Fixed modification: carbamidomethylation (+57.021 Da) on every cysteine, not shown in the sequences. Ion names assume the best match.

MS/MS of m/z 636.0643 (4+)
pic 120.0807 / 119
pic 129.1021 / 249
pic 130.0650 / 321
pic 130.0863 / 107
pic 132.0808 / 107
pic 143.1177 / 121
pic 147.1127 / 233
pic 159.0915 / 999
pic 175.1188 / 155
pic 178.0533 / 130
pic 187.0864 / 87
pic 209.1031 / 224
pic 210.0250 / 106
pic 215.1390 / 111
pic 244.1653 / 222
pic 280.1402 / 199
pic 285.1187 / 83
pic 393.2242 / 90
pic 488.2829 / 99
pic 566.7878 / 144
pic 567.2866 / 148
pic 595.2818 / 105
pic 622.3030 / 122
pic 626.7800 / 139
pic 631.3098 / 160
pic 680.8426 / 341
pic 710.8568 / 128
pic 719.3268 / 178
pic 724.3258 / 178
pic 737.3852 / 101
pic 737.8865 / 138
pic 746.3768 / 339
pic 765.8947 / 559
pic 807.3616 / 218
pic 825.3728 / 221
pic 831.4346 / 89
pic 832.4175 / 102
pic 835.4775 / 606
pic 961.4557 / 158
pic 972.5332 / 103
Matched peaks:
- immonium W, 159.0915
- y1, 175.1188
- b2, 209.1031
- b3, 280.1402
- b4, 393.2242
- y4, 488.2829
- y9^2+, 566.7878
- a6, 567.2866
- b6, 595.2818
- y10-18^2+, 622.3030
- y10^2+, 631.3098
- y11^2+, 680.8426
- b7, 724.3258
- y12^2+, 737.3852
- y12^2+ M+1, 737.8865
- y13^2+, 765.8947
- b8-18, 807.3616
- b8, 825.3728
- y7, 835.4775
- y8, 972.5332
Proposed sequence: AHALSDETWGLVECHPHLALER
Match probability: 99%
Modified residues: only the fixed ones; Monoisotopic mass: 2540.2230 Da; Error: +2.0 ppm; Intensity explained: 61%; Cleavages seen: 15 of 21; Protein: Growth factor receptor-bound protein 7 (GRB7, Q14451); Position in protein: 135-156; Residues the ladder does not order: A1-H2, S5-D6, P16-L18, A19-E21

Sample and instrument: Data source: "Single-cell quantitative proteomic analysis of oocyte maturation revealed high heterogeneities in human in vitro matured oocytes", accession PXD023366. The sample under study is from Homo sapiens. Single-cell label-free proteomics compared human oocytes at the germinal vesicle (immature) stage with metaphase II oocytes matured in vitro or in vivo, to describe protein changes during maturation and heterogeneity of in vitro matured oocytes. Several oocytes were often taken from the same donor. Conditions of this sample: material: oocyte (single cell); time: metaphase II; treatment: in vitro maturation. Enzymatic digestion was performed using trypsin. The instrument in this experiment was Q Exactive HF; ions were fragmented by HCD.